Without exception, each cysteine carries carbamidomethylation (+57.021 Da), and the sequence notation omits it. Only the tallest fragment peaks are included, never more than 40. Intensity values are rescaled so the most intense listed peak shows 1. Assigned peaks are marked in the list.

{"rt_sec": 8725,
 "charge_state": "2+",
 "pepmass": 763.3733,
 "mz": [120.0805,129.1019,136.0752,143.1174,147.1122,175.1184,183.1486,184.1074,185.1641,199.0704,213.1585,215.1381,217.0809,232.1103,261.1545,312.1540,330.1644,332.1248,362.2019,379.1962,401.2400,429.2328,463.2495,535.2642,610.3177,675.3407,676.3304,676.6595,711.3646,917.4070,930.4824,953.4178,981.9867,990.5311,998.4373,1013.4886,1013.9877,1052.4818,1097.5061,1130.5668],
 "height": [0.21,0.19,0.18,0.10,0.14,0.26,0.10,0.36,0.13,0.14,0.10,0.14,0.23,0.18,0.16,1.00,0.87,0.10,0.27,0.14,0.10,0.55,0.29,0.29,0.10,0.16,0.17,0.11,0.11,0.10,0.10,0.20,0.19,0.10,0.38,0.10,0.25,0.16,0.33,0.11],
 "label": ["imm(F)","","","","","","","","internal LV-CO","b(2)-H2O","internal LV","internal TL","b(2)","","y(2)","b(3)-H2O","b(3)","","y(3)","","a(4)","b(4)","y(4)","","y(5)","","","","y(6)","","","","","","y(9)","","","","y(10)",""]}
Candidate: DTLVVGDDTFTTKN
Confidence: 99%
Competing matches: none found
Modified residues: none; Theoretical neutral mass: 1524.7308 Da; Precursor mass error: +0.8 ppm; Bonds covered: 9 of 13; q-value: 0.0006; Measured neutral mass: 1524.732 Da

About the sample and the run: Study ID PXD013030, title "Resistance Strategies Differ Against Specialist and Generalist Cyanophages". Conditions of this sample: organism: Synechococcus; treatment: cyanophage infection. Protease used: trypsin. Spectra were recorded on Q Exactive using HCD fragmentation.